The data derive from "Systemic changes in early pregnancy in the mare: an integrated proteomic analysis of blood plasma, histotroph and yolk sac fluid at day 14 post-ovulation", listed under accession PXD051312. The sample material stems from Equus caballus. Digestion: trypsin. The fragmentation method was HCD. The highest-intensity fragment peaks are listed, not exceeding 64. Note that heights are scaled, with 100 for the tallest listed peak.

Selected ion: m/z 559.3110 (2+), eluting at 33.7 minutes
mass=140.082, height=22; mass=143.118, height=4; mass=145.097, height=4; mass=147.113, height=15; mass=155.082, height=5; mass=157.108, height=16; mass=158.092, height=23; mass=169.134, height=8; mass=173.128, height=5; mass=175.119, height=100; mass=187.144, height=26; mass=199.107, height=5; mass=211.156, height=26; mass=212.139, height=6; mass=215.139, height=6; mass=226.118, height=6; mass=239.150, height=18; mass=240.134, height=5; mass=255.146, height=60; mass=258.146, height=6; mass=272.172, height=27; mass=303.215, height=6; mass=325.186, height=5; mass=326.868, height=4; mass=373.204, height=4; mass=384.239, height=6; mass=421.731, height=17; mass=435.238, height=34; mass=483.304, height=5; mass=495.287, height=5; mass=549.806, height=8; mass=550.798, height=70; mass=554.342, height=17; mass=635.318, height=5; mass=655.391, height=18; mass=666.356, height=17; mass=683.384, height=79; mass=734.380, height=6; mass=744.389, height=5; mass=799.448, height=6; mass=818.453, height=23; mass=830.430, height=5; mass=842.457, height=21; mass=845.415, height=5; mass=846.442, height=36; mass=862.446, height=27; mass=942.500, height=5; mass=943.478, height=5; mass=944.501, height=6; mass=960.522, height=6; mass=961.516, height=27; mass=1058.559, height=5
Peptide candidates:
  RVQVAEYPR | near certain
PTMs: none
Chemical formula: C49H80N16O14
Calculated mass: 1116.6040 Da
Precursor mass error: +3.1 ppm
Share of listed intensity explained: 71%
Protein: N-acetylgalactosamine kinase (GALK2, A0A9L0S2F7)
Taxon: Equus caballus
Precursor neutral mass: 1116.607 Da
Order not shown by the fragments: none
Marked peaks: 157.108 [y1-18]; 158.092 [y1-17]; 175.119 [y1]; 239.150 [b2-17]; 255.146 [y2-17]; 272.172 [y2]; 384.239 [b3]; 435.238 [y3]; 483.304 [b4]; 550.798 [precursor-17^2]; 554.342 [b5]; 635.318 [y5]; 655.391 [a6]; 666.356 [b6-17]; 683.384 [b6]; 734.380 [y6]; 818.453 [a7]; 845.415 [y7-17]; 846.442 [b7]; 862.446 [y7]; 944.501 [y8-17]; 961.516 [y8]